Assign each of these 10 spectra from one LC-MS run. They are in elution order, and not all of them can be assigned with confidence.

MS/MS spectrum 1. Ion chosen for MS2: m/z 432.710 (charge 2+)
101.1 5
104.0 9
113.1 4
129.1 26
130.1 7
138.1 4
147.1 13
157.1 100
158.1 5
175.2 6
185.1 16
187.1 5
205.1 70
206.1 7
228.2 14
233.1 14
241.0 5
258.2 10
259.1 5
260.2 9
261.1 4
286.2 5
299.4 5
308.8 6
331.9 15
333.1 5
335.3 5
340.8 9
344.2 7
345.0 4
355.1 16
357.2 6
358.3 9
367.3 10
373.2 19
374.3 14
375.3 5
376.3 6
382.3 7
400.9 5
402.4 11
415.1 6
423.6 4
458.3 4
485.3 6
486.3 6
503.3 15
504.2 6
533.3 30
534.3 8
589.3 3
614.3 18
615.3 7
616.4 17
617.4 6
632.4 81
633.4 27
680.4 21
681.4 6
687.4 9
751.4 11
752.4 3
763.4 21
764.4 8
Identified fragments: 104.0 immonium M; 129.1 y1-H2O; 147.1 y1; 205.1 a2; 233.1 b2; 260.2 y2; 344.2 b3-H2O; 357.2 y3-NH3; 374.3 y3; 375.3 y3 isotope; 485.3 y4-H2O; 486.3 y4-NH3; 503.3 y4; 504.2 y4 isotope; 614.3 y5-H2O; 632.4 y5; 633.4 y5 isotope; 763.4 y6; 764.4 y6 isotope
Candidate: TMEENLK 95%

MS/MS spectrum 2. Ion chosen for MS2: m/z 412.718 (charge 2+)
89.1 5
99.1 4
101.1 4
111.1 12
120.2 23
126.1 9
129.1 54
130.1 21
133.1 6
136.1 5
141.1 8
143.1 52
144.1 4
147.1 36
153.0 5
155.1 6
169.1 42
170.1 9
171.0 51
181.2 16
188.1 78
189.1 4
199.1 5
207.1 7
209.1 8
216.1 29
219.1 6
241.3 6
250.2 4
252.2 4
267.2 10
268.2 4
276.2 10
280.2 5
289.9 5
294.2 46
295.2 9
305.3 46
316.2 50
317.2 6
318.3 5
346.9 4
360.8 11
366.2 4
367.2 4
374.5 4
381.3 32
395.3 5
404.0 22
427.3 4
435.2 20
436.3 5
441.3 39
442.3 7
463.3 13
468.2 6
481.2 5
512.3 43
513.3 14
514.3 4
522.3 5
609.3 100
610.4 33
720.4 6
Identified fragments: 120.2 immonium F; 129.1 y1-H2O; 147.1 y1; 188.1 a2; 199.1 b2-NH3; 216.1 b2; 276.2 y2-H2O; 294.2 y2; 305.3 y5^2; 366.2 b4-H2O; 404.0 prec-H2O^2; 441.3 y3; 442.3 y3 isotope; 512.3 y4; 609.3 y5; 610.4 y5 isotope
Candidate: NTPAFFK 95%

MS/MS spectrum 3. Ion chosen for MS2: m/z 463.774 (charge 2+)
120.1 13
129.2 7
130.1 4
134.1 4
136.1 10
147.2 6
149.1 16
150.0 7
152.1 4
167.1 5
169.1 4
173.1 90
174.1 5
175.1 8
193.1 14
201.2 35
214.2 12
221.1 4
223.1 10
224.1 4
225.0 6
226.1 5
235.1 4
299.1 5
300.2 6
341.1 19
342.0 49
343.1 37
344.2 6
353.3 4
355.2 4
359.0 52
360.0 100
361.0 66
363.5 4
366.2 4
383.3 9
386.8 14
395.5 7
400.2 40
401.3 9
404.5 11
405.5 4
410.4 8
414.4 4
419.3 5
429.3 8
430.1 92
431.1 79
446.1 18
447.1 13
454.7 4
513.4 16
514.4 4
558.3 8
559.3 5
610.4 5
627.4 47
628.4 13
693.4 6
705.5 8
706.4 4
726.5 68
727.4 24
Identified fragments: 129.2 b2; 175.1 y1; 299.1 b4; 341.1 y3-H2O; 359.0 y3; 400.2 b5; 401.3 b5 isotope; 430.1 y4; 610.4 y6-H2O
Candidate: AGGLTPAALR 45%; else anything else 55%

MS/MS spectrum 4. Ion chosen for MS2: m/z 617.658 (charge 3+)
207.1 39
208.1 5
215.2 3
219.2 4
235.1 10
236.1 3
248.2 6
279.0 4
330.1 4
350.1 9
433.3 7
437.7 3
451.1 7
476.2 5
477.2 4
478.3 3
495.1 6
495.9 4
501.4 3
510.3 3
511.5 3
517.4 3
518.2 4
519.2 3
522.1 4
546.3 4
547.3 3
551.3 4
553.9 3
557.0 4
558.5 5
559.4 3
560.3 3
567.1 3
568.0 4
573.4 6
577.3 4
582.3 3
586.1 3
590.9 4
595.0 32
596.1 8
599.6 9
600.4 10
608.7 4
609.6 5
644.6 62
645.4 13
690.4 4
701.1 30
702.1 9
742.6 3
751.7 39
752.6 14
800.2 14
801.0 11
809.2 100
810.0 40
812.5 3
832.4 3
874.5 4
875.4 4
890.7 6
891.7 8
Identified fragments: 207.1 a2; 235.1 b2; 350.1 b3; 451.1 b4; 476.2 y5; 595.0 y12^2; 644.6 y13^2; 690.4 y7; 701.1 y14^2; 751.7 y15^2; 800.2 y16-H2O^2; 809.2 y16^2
Candidate: AYDTIVGERGVTLSGGQK 98%

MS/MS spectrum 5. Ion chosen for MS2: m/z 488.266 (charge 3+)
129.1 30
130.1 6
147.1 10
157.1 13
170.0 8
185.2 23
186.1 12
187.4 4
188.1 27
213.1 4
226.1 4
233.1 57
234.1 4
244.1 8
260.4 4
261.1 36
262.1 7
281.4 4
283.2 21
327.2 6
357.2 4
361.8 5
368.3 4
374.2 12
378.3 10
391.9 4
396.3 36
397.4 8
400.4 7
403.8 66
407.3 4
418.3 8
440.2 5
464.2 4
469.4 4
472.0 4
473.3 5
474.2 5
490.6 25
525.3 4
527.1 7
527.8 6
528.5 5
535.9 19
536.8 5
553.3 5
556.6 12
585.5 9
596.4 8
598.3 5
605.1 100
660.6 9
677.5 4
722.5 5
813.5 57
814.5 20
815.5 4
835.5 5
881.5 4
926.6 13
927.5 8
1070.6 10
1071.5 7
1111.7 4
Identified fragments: -
Candidate: no reliable match

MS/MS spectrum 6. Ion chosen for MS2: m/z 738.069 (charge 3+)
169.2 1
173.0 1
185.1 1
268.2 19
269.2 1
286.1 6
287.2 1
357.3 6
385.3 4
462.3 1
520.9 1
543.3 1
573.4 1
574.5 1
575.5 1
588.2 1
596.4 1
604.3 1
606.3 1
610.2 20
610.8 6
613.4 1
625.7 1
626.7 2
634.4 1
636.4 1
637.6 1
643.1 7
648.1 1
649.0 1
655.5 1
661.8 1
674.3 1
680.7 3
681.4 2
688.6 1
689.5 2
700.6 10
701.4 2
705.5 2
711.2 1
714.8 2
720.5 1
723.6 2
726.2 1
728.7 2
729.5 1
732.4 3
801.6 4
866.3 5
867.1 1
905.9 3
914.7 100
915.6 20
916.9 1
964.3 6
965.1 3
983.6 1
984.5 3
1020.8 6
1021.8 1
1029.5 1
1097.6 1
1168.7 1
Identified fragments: 268.2 b3-H2O; 286.1 b3; 357.3 a4; 385.3 b4; 610.2 y17^3; 700.6 y13^2; 732.4 prec-H2O^3; 801.6 y15^2; 866.3 y16^2; 914.7 y17^2; 964.3 y18^2; 1020.8 y19^2
Candidate: ATLVPESDKRPEISSVASAVR 90%

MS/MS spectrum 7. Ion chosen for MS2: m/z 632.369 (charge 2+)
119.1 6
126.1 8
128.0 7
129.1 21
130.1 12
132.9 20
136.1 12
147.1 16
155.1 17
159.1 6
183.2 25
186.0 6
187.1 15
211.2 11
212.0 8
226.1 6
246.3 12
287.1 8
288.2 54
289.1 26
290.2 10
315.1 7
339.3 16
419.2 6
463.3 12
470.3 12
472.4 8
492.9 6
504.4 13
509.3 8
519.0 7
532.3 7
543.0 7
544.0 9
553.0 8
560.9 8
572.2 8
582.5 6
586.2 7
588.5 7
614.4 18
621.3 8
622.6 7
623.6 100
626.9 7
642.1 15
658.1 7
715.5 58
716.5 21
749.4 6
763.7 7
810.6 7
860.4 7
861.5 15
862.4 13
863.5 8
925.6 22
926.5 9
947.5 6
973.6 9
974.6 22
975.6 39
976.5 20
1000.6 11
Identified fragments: 129.1 y1-H2O; 147.1 y1; 226.1 b2; 246.3 y2; 339.3 b3; 419.2 b4-NH3; 463.3 y9^2; 532.3 b5-NH3; 623.6 prec-H2O^2; 715.5 y7; 810.6 y8-H2O; 925.6 y9; 926.5 y9 isotope; 1000.6 b10-H2O
Candidate: QPIPIPSGVEVK 65%; else anything else 35%

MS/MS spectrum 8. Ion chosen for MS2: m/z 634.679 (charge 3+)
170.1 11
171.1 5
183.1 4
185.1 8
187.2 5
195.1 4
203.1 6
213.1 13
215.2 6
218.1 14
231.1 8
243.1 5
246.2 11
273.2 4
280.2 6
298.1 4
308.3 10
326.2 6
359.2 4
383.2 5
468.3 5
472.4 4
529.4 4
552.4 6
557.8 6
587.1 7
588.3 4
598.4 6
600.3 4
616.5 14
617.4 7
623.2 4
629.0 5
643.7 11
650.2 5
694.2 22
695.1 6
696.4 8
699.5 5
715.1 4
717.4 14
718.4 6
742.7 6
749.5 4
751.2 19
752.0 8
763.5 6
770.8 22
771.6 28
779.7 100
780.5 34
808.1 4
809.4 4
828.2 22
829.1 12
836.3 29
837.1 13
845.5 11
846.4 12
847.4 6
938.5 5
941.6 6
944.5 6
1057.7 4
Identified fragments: 203.1 a2; 213.1 b2-H2O; 231.1 b2; 246.2 y2; 326.2 b3-H2O; 359.2 y3; 383.2 b4-H2O; 587.1 y10^2; 598.4 b6-H2O; 643.7 y11^2; 694.2 y12^2; 699.5 y6-H2O; 717.4 y6; 718.4 y6 isotope; 751.2 y13^2; 779.7 y14^2; 836.3 y15^2; 845.5 y7; 944.5 y8; 1057.7 y9
Candidate: ETIGNTLDLVKENDIVK at M+1 90%

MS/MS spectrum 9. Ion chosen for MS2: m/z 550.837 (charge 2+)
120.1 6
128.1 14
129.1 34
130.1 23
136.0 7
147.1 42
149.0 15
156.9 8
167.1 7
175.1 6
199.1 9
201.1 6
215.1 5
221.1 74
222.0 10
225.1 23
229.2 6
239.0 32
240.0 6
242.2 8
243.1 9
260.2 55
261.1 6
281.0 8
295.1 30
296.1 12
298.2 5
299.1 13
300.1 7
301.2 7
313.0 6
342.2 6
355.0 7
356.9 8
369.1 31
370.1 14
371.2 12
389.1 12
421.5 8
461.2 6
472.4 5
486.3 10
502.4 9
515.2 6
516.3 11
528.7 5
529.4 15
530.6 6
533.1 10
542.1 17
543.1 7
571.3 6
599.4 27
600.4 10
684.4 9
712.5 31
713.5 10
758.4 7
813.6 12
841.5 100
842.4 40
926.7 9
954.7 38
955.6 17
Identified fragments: 129.1 y1-H2O; 147.1 y1; 201.1 a2; 229.2 b2; 242.2 y2-H2O; 243.1 y2-NH3; 260.2 y2; 342.2 b3; 502.4 y4; 542.1 prec-H2O^2; 571.3 a5; 599.4 b5; 600.4 b5 isotope; 841.5 b7; 842.4 b7 isotope; 954.7 b8; 955.6 b8 isotope
Candidate: DILKENKLK 70%; else anything else 30%

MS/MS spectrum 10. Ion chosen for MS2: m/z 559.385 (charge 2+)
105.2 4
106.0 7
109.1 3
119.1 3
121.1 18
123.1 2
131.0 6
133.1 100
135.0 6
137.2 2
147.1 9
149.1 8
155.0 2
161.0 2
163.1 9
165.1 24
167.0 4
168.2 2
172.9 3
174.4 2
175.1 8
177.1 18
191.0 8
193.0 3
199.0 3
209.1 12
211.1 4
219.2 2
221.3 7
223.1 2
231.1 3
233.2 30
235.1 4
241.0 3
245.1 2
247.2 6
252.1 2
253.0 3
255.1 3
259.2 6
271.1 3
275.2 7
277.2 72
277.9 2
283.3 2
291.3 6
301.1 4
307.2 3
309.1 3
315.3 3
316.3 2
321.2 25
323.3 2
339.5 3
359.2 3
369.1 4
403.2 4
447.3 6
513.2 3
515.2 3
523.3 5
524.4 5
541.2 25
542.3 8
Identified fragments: -
Candidate: no peptide assigned

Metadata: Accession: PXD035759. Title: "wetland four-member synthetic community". Cell pellets lysed in SDS/DTT buffer at 60 °C, TCA/acetone precipitation, filter-aided sample preparation with Trypsin/LysC digestion; 2D-LC-MS/MS, label-free, on an Orbitrap instrument. Sample conditions: organism: Ruminiclostridium cellulolyticum + Desulfovibrio vulgaris + Methanospirillum hungatei + Methanosaeta concilii; strain: H10 + Hildenborough + JF-1 + GP6; material: cells (quad-culture cell pellet); medium: modified VM medium with 10 g/L cellulose. The digestion used trypsin. The spectra come from LTQ Orbitrap Elite, and fragmentation was by HCD. Fragment m/z values are accurate only to about 0.5.